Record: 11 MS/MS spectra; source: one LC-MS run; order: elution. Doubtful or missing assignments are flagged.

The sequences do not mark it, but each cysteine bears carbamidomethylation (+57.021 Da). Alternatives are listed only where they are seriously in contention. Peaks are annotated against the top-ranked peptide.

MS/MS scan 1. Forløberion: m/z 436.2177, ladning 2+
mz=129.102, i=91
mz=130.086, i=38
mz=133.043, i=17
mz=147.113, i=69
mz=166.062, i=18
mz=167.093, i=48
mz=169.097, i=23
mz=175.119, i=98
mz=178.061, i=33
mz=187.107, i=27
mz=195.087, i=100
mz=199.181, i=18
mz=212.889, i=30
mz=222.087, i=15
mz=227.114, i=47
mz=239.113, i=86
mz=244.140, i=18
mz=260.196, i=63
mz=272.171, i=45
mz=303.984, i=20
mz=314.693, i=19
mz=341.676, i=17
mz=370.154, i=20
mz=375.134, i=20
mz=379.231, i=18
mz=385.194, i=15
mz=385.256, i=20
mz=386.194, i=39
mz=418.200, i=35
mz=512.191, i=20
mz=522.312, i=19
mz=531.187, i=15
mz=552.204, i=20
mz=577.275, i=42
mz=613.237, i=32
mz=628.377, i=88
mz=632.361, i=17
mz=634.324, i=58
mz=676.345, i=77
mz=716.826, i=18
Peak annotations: nothing assigned
Proposed peptide: no reliable match

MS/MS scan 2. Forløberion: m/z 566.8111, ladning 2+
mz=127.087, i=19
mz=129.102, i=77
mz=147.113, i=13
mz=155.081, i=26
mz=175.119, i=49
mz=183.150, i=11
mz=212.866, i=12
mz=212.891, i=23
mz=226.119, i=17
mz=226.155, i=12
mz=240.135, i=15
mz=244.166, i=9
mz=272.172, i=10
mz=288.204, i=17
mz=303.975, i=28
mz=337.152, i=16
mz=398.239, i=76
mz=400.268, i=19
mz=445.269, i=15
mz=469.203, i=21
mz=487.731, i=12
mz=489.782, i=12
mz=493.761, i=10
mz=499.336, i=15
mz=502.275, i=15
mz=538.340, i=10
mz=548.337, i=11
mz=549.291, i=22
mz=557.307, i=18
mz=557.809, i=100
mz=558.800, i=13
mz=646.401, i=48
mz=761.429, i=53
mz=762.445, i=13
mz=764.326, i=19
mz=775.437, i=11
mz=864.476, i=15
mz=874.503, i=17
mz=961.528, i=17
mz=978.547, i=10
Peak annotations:
129.102	y1-H2O
147.113	y1
226.155	y2-H2O
244.166	y2
400.268	y3
445.269	y7++
469.203	b4-H2O
493.761	b8++
499.336	y4
557.809	p-H2O++
646.401	y5
761.429	y6
Proposed peptide: ENKDFVRPK - 0.99
Formula: C50H81N15O15; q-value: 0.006; Residues the ladder does not order: E1-N2

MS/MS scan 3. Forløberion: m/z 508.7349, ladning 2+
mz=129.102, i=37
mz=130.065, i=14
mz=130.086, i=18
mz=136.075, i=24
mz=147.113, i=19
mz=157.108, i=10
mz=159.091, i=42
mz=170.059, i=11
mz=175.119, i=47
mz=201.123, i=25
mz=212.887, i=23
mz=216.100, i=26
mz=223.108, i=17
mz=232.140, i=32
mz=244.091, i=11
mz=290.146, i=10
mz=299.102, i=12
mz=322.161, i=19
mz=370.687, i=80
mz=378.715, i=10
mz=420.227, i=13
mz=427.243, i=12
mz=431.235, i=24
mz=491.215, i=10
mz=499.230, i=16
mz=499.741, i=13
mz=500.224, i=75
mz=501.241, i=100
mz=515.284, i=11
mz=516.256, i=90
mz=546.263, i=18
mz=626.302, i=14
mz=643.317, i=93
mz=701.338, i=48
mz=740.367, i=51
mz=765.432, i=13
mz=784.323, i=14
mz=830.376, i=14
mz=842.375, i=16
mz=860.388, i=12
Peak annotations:
129.102	y1-H2O
130.086	y1-NH3
147.113	y1
159.091	immonium W
420.227	y3
500.224	p-NH3++
701.338	y6
830.376	y7
Proposed peptide: WESGHCLK - 0.85
Formula: C44H65N13O13S; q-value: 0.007; Residues the ladder does not order: S3-H5, C6-L7

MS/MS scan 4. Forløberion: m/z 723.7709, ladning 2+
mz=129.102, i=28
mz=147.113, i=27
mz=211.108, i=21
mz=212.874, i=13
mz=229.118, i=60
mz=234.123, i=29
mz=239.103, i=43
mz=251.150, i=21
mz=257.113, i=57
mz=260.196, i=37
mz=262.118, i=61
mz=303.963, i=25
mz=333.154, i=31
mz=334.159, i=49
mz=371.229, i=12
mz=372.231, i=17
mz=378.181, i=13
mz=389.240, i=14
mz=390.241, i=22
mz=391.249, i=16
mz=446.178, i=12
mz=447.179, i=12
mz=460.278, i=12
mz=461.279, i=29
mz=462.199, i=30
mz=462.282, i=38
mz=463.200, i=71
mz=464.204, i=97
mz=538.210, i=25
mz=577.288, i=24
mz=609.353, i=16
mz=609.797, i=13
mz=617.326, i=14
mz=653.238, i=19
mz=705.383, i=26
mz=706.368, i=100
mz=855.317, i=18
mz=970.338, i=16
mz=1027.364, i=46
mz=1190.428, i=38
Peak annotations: nothing assigned
Proposed peptide: unassigned

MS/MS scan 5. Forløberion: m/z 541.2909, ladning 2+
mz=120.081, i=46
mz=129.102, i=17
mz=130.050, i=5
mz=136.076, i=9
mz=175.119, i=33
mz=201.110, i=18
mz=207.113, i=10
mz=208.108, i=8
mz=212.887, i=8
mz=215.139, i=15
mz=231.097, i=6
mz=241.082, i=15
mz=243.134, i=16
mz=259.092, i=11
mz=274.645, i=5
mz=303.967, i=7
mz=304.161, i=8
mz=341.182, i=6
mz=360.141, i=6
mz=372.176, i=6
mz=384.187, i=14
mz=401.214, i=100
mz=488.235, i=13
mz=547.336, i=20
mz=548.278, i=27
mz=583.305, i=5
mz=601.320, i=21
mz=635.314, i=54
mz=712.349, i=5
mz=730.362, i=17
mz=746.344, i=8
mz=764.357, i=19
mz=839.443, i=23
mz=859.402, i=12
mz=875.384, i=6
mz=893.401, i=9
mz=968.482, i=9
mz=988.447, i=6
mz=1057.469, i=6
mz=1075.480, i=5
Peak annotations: nothing assigned
Proposed peptide: unknown
Several fragments fit a peptide of similar m/z: KTEELEEESFPER (3+, m/z 541.59): y1 175.119, y2 304.161, y3 401.214, b4 488.235, b5 601.320, y5 635.314, b6 730.362, y6 764.357, b7 859.402, y7 893.401, b8 988.447, b9 1075.480

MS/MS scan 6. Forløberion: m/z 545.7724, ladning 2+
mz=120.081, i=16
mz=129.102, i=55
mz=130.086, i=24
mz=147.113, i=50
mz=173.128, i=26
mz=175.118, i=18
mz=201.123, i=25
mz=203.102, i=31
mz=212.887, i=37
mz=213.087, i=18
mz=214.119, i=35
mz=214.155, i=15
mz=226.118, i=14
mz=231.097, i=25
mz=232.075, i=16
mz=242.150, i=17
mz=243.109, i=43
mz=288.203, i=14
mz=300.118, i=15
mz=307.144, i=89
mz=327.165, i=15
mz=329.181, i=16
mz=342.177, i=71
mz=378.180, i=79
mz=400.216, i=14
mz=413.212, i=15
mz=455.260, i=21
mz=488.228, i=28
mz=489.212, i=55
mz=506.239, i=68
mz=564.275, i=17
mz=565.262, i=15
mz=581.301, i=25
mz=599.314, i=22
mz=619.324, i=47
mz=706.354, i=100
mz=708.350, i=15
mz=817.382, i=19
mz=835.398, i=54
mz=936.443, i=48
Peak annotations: nothing assigned
Proposed peptide: unassigned
Several fragments fit a peptide of similar m/z: VNQIGSVTESIQACK (3+, m/z 545.28): y1 147.113, b2 214.119, y2 307.144, b3 342.177, y3 378.180, b4 455.260, y4 506.239, b6 599.314, y5 619.324, y6 706.354, y7 835.398, y8 936.443

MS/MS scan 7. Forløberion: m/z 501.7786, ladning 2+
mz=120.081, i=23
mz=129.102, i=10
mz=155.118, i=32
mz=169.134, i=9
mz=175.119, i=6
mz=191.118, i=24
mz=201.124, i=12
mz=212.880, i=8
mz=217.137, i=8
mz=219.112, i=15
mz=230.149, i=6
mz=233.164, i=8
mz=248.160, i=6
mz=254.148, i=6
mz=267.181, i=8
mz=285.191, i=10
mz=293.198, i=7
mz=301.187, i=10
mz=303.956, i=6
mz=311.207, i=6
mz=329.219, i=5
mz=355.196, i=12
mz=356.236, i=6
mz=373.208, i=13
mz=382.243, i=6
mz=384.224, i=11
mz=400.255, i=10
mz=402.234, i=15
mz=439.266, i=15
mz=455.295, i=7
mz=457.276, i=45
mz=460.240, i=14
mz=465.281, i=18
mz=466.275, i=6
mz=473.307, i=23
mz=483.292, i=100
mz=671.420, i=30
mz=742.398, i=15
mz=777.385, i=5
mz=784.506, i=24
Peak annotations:
120.081	immonium F
175.119	y1
233.164	a2
742.398	y6
Proposed peptide: IFGPIWNR - 0.40

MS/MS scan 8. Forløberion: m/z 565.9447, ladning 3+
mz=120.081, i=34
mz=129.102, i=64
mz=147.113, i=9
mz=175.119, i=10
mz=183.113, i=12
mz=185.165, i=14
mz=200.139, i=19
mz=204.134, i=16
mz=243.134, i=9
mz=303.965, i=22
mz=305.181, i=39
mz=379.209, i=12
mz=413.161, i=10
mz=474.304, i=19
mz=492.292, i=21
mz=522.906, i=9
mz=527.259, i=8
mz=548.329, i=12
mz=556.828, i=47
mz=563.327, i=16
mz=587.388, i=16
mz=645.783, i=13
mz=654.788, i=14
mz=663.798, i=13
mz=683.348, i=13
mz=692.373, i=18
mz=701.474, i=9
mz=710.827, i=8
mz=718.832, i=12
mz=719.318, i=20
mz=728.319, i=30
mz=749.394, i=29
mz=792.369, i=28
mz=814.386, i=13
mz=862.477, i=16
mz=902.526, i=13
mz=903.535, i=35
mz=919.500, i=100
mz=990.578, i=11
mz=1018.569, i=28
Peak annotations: nothing assigned
Proposed peptide: no reliable match

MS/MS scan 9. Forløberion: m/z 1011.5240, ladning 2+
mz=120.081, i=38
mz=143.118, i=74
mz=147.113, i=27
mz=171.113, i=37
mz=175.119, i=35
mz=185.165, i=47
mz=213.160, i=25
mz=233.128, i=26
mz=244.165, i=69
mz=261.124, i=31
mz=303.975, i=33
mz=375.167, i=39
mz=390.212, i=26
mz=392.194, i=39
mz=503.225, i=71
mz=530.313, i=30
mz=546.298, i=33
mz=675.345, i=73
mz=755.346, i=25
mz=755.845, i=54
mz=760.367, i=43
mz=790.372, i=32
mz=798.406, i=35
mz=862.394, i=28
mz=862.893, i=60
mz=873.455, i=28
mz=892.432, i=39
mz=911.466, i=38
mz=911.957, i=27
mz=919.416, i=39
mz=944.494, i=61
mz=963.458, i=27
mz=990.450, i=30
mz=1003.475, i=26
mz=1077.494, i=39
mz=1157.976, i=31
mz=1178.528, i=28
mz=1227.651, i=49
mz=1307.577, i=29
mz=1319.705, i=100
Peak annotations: nothing assigned
Proposed peptide: no confident match

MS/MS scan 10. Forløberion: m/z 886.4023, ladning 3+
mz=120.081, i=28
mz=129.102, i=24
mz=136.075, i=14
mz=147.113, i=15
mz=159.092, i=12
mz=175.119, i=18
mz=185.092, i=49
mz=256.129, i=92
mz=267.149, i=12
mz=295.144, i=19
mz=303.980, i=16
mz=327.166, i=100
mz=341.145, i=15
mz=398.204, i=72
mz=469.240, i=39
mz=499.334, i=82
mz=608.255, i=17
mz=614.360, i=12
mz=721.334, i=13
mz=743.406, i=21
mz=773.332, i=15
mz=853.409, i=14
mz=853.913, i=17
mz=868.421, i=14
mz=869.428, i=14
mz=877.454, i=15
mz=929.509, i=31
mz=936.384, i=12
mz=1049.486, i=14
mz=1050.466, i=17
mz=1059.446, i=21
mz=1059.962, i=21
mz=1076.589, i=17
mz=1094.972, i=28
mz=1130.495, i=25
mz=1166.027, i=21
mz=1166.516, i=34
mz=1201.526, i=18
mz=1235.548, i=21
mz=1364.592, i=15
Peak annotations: nothing assigned
Proposed peptide: no peptide assigned

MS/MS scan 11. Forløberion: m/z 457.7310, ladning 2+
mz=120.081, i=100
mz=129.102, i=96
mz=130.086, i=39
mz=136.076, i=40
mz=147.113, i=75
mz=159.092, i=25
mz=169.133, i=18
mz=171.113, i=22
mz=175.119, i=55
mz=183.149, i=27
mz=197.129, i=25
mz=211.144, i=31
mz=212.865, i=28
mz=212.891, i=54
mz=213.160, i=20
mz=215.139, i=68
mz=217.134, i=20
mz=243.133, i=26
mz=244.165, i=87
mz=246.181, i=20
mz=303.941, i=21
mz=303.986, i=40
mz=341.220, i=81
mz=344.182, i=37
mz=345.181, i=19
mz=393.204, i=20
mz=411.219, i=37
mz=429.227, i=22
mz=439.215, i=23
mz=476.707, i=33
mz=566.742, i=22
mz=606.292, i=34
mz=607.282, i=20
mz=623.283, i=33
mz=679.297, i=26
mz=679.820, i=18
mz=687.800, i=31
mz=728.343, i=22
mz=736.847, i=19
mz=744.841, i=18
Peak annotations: nothing assigned
Proposed peptide: unidentified

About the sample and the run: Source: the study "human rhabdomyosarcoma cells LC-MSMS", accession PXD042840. This one is from Homo sapiens. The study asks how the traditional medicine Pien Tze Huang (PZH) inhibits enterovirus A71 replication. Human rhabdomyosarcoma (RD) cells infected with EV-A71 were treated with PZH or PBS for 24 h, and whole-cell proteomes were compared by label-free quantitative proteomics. The sample: run type: blank. Digestion: trypsin. The fragmentation method was HCD, and the measurements were made on Q Exactive HF.